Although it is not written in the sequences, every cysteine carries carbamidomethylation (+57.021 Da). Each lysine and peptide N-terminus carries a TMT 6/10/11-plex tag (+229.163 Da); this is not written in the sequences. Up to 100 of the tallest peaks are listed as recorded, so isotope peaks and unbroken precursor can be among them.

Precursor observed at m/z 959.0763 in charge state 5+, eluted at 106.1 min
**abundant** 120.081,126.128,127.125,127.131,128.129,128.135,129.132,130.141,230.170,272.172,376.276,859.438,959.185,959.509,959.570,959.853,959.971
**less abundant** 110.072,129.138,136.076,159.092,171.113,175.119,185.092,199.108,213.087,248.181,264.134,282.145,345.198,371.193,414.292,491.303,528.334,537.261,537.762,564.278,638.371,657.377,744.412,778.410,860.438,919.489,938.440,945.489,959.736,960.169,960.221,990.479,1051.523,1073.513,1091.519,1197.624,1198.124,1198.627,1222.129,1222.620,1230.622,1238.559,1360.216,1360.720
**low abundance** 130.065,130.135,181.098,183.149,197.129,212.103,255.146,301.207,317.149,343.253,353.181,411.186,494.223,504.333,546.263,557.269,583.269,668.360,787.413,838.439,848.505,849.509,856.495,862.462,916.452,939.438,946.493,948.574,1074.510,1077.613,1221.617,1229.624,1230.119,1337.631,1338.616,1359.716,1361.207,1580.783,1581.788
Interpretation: AINESDMTM(ox)VPDPTTAWIDPFM(ox)KEPTLSMICTIYEPR (0.90) / AINESDMTM(ox)VPDPTTAWIDPFMKEPTLSM(ox)ICTIYEPR (0.10)
Mods: oxidation on M9 and oxidation on M22
Theoretical neutral mass: 4790.3067 Da
Precursor mass error: +8.0 ppm
Share of listed intensity explained: 53%
Order not shown by the fragments: P11-D19, P20-E24, P25-M29, T32-I33, Y34-E35
Explained peaks under the best match: 175.119 [y1] | 272.172 [y2] | 564.278 [y4] | 778.410 [y6] | 938.440 [y7] | 1051.523 [y8] | 1580.783 [y13] | 1229.624 [y18^2+] | 301.207 [b1] | 414.292 [b2] | 528.334 [b3] | 657.377 [b4] | 744.412 [b5] | 859.438 [b6] | 990.479 [b7] | 1091.519 [b8] | 1238.559 [b9] | 1337.631 [b10] | 255.146 [y2-17] | 546.263 [y4-18] | 583.269 [y9-17^2+] | 1197.624 [y18-64^2+] | 1073.513 [b8-18] | 371.193 [int PTTA] | 411.186 [int PDPT] | 557.269 [int PTTAW] | 120.081 [imm. F] | 136.076 [imm. Y] | 159.092 [imm. W] | 230.170 [whole tag] | 126.128 [reporter] | 127.125 [reporter] | 127.131 [reporter] | 128.129 [reporter] | 128.135 [reporter] | 129.132 [reporter] | 129.138 [reporter] | 130.135 [reporter] | 130.141 [reporter] | 860.438 [b6 iso1] | 939.438 [y7 iso1] | 1074.510 [b8-18 iso1] | 1198.124 [y18-64^2+ iso1] | 1198.627 [y18-64^2+ iso2] | 1230.119 [y18^2+ iso1] | 1230.622 [y18^2+ iso2] | 1581.788 [y13 iso1]

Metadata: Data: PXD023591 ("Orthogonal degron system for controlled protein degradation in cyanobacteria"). Organism: Synechococcus elongatus PCC 7942 = FACHB-805. Recorded for this sample: strain: PCC 7942; method: TMT labelling, nanoLC-MS/MS Q Exactive HF-X, HCD DDA; mixed conditions: uninduced, 2 h induced, 4 h induced degron system (3 replicates each). The peptides result from digestion with trypsin.